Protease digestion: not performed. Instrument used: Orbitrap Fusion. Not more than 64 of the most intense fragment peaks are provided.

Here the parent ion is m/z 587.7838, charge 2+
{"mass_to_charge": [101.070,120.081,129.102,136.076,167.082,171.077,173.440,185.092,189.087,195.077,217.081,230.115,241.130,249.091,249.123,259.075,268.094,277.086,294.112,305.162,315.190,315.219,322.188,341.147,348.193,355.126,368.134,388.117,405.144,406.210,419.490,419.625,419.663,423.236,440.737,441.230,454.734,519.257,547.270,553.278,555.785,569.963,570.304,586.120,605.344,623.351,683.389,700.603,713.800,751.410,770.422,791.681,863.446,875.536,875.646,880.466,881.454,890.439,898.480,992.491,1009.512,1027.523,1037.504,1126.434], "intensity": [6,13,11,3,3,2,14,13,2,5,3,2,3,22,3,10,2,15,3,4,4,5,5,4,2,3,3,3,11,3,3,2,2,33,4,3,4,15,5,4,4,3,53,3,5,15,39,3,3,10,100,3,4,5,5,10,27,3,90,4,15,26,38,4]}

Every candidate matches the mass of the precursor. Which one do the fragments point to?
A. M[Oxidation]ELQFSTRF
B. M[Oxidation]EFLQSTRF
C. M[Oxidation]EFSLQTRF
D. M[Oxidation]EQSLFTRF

D. Matched b and y fragment ions: 5 for A, 6 for B, 6 for C and 9 for D.

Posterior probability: 99%
Peak annotations:
* 770.422 = y6
* 898.480 = y7
* 570.304 = y4
* 683.389 = y5
* 423.236 = y3
* 881.454 = y7-NH3
* 1027.523 = y8
* 249.091 = a2
* 1009.512 = y8-H2O
* 277.086 = b2
* 120.081 = F immonium
* 405.144 = b3
* 880.466 = y7-H2O
* 259.075 = b2-H2O
* 101.070 = Q immonium
* 322.188 = y2
* 555.785 = parent-CH4SO(2+)
* 341.147 = b3-CH4SO
* 305.162 = y2-NH3
* 553.278 = y4-NH3
* 440.737 = y7-H2O(2+)
* 406.210 = y3-NH3
* 388.117 = b3-NH3
* 249.123 = int(FT)
* 441.230 = y7-NH3(2+)
* 348.193 = int(SLF)